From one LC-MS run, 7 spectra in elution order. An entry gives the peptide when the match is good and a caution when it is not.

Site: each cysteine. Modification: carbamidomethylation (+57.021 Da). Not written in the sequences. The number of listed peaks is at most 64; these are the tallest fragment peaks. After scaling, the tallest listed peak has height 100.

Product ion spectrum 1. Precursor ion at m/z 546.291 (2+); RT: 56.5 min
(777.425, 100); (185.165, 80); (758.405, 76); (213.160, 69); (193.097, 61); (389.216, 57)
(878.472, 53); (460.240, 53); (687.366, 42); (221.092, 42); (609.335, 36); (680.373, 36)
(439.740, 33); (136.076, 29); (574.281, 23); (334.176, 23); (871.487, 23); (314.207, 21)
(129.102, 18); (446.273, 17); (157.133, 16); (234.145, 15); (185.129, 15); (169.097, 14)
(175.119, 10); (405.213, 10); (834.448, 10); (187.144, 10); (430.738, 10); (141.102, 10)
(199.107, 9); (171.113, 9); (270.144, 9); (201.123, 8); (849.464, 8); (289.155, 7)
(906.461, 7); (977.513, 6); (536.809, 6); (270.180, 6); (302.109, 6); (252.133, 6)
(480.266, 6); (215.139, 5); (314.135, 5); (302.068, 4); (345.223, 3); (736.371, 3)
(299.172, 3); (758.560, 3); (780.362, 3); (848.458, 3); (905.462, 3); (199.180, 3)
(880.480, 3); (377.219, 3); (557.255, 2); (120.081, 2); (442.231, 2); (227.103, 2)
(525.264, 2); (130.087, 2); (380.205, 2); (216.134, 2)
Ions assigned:
m/z 129.102: y1-H2O
m/z 130.087: y1-NH3
m/z 136.076: Y immonium
m/z 193.097: a2
m/z 216.134: y2-H2O
m/z 221.092: b2
m/z 234.145: y2
m/z 299.172: int. ALN
m/z 314.135: int. PES
m/z 334.176: b3
m/z 377.219: a4
m/z 405.213: b4
m/z 442.231: y4-H2O
m/z 460.240: y4
m/z 557.255: y5-NH3
m/z 574.281: y5
m/z 687.366: y6
m/z 758.405: y7
m/z 871.487: y8
Match: GYIALNPESK
Confidence in the match: 0.99
Alternatives: none
Order taken from the database: G1-Y2, P7-E8, S9-K10

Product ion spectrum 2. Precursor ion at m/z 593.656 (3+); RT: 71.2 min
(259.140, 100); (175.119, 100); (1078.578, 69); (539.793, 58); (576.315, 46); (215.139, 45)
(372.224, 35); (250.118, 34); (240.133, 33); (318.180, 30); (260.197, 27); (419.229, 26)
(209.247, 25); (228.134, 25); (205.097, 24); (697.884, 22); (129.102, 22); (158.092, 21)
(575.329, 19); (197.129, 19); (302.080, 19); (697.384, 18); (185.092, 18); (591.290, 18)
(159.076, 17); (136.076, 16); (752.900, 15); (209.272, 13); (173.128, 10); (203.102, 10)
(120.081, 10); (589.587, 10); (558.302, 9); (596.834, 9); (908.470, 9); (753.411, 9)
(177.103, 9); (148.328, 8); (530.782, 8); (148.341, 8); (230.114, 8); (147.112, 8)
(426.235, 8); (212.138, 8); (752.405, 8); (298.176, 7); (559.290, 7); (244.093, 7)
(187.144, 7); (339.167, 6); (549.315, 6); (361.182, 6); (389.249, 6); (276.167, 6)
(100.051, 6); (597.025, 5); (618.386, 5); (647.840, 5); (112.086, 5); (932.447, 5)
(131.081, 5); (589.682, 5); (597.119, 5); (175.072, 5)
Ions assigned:
m/z 120.081: F immonium
m/z 129.102: y1-H2O
m/z 131.081: a2
m/z 147.112: y1
m/z 159.076: b2
m/z 240.133: b3-H2O
m/z 260.197: y2
m/z 530.782: y9-H2O++
m/z 539.793: y9++
m/z 618.386: y5
m/z 697.384: y12++
m/z 697.884: y12++ isotope
m/z 752.405: y13-H2O++
m/z 752.900: y13-NH3++
m/z 1078.578: y9
Match: GTVQTTLPFTDKTELK
Confidence in the match: 0.90
Alternatives: none
Order taken from the database: G1-T2, V3-Q4, T5-L7, P8-D11, K12-E14

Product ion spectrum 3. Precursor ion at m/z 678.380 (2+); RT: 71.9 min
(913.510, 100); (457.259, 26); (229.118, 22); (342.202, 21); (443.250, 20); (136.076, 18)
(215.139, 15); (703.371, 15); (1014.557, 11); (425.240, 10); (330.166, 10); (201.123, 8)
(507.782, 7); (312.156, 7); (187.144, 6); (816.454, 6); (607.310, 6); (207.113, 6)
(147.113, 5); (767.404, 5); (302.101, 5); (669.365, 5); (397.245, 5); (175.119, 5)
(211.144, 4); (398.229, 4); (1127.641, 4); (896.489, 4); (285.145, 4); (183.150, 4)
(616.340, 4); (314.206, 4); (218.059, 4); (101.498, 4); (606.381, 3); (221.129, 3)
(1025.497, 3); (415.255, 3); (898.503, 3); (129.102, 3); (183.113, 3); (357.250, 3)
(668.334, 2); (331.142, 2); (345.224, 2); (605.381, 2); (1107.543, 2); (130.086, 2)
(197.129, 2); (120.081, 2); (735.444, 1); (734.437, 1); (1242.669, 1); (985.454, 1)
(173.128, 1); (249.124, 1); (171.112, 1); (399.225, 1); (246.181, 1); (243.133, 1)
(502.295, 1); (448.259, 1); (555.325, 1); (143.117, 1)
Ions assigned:
m/z 129.102: y1-H2O
m/z 130.086: y1-NH3
m/z 147.113: y1
m/z 183.150: int. PL-CO
m/z 187.144: int. LT-CO
m/z 197.129: int. LT-H2O
m/z 201.123: a2
m/z 211.144: int. PL
m/z 215.139: int. LT
m/z 229.118: b2
m/z 246.181: y2
m/z 312.156: int. DLT-H2O
m/z 314.206: a3
m/z 330.166: int. DLT
m/z 342.202: b3
m/z 399.225: int. TPLS
m/z 415.255: a4
m/z 425.240: b4-H2O
m/z 443.250: b4
m/z 457.259: y8++
m/z 502.295: y4
m/z 507.782: y9++
m/z 616.340: y5
m/z 668.334: int. PLSNQQ
m/z 703.371: y6
m/z 816.454: y7
m/z 896.489: y8-NH3
m/z 913.510: y8
m/z 1014.557: y9
m/z 1127.641: y10
m/z 1242.669: y11
Match: LDLTPLSNQQVK
Confidence in the match: 0.99
Alternatives: none
Order taken from the database: none

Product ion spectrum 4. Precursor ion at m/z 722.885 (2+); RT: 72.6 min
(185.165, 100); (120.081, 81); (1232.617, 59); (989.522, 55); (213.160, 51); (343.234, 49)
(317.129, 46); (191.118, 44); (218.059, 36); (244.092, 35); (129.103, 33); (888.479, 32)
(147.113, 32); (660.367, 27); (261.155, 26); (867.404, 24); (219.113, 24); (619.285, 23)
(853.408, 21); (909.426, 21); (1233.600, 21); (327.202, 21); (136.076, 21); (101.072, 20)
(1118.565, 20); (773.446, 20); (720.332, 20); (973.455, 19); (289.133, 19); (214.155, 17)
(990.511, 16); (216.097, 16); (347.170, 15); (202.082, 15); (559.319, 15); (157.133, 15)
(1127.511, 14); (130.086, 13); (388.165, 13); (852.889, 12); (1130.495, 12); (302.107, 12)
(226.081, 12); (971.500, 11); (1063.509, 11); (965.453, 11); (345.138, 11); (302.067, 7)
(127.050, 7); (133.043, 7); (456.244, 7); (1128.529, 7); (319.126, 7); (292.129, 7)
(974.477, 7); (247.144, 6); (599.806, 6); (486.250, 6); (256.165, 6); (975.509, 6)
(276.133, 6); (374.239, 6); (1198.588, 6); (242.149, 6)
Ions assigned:
m/z 129.103: y1-H2O
m/z 130.086: y1-NH3
m/z 147.113: y1
m/z 185.165: a2
m/z 213.160: b2
m/z 261.155: y2
m/z 327.202: b3
m/z 345.138: int. NET
m/z 374.239: y3
m/z 456.244: b4
m/z 559.319: y5
m/z 660.367: y6
m/z 773.446: y7
m/z 888.479: y8
m/z 989.522: y9
m/z 1118.565: y10
m/z 1232.617: y11
Match: LVNETDLTNALNK
Confidence in the match: 0.99
Alternatives: none
Order taken from the database: L1-V2, N9-A10

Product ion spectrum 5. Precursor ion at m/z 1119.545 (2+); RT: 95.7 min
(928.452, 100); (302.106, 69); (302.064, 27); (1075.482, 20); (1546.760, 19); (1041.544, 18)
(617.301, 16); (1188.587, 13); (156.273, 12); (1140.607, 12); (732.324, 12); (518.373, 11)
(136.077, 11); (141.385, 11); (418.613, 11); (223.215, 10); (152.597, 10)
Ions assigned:
m/z 136.077: Y immonium
m/z 617.301: y5
m/z 732.324: y6
m/z 928.452: y8
m/z 1041.544: y9
m/z 1140.607: y10
m/z 1546.760: y13
Match: QWTYLYNEVIPVDQGQER
Confidence in the match: 0.90
Alternatives: none
Order taken from the database: Q1-L5, Y6-E8, P11-V12, Q14-R18

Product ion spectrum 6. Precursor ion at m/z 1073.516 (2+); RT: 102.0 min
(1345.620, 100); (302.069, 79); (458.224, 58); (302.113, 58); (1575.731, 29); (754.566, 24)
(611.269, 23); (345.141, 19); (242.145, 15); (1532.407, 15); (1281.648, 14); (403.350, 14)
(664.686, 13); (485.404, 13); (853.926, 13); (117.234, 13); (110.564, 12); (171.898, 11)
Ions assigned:
m/z 345.141: int. SEQ
m/z 458.224: b4
m/z 611.269: y5
m/z 1345.620: y11
m/z 1575.731: y13
Match: LSEQITEPFDYIVTM[+15.9949]ESK
Confidence in the match: 0.60
Alternatives: none

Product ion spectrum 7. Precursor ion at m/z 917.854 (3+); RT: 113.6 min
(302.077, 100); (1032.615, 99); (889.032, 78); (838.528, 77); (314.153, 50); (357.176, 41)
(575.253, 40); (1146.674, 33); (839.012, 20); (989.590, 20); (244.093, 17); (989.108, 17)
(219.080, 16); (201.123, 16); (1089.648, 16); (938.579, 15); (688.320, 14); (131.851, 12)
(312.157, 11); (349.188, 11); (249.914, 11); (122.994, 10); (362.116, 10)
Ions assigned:
m/z 201.123: y4-NH3++
m/z 219.080: b2
m/z 244.093: int. QD
m/z 314.153: b3-H2O
m/z 357.176: int. IQD
m/z 575.253: b5
m/z 688.320: b6
m/z 838.528: y15++
m/z 889.032: y16++
m/z 938.579: y17++
m/z 989.108: y18++
m/z 1032.615: y19++
m/z 1146.674: y21++
Match: MSIQDISTVTPQQLINIRPVVASIK
Confidence in the match: 0.90
Alternatives: none
Order taken from the database: M1-S2, I3-Q4, P11-K25

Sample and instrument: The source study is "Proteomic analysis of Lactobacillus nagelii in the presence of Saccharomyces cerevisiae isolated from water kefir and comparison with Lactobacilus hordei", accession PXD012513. Sample conditions: organism: Liquorilactobacillus hordei; strain: TMW 1.1822; material: whole culture cells; treatment: none (single culture); time: 10 hour; medium: water kefir medium. The digesting enzyme was trypsin. Recorded with HCD fragmentation (instrument: Q Exactive HF).